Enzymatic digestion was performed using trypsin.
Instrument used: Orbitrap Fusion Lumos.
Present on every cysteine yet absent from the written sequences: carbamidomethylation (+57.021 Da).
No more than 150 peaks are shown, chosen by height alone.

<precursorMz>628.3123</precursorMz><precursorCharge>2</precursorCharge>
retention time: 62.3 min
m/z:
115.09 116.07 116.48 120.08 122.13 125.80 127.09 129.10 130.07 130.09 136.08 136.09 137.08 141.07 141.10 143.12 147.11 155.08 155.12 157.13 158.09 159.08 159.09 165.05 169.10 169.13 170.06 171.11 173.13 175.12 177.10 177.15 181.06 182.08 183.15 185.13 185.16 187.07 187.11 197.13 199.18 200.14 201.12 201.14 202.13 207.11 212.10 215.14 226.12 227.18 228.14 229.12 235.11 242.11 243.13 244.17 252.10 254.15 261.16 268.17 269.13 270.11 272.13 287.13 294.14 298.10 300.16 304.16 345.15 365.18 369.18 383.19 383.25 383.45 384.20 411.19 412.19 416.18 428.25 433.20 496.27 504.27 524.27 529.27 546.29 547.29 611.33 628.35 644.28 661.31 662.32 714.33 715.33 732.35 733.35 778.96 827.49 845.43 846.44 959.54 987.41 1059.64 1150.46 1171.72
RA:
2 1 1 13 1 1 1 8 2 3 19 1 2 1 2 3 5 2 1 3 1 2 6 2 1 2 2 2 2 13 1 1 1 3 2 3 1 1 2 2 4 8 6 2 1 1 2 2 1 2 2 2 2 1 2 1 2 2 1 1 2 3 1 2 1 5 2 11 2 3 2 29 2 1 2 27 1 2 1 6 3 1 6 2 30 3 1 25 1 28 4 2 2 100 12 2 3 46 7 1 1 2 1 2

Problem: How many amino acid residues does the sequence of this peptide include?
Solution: It has 11 residues.

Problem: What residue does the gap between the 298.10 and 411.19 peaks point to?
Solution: Difference 113.09, in line with leucine or isoleucine (L/I) (residue mass 113.08).

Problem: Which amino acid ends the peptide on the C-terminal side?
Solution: Arginine, R.

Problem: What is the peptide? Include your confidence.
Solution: [-17.0265]-QDALIADLEER (prob. 99%)

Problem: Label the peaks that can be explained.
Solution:
- AL-28 internal, 157.13
- y(1)-17, 158.09
- DA-28 internal, 159.08
- y(1), 175.12
- AL internal, 185.13
- DA internal, 187.07
- LI-28 internal, 199.18
- DL-28 internal, 201.12
- DL-28 internal M+1, 202.13
- LE-28 internal, 215.14
- LI internal, 227.18
- DL internal, 229.12
- LE internal, 243.13
- a(3), 270.11
- y(2)-17, 287.13
- b(3), 298.10
- DAL internal, 300.16
- y(2), 304.16
- a(4), 383.19
- a(4) M+1, 384.20
- b(4), 411.19
- b(4) M+1, 412.19
- y(3)-17, 416.18
- y(3), 433.20
- a(5), 496.27
- b(5), 524.27
- y(4), 546.29
- y(4) M+1, 547.29
- y(5), 661.31
- y(5) M+1, 662.32
- y(6)-17, 715.33
- y(6), 732.35
- y(6) M+1, 733.35
- y(7), 845.43
- y(7) M+1, 846.44

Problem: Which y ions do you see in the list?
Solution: y1, y2, y3, y4, y5, y6 and y7.

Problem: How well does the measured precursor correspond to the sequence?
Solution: +0.7 ppm, based on a calculated m/z of 628.3119.

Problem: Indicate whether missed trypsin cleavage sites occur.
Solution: The peptide contains none.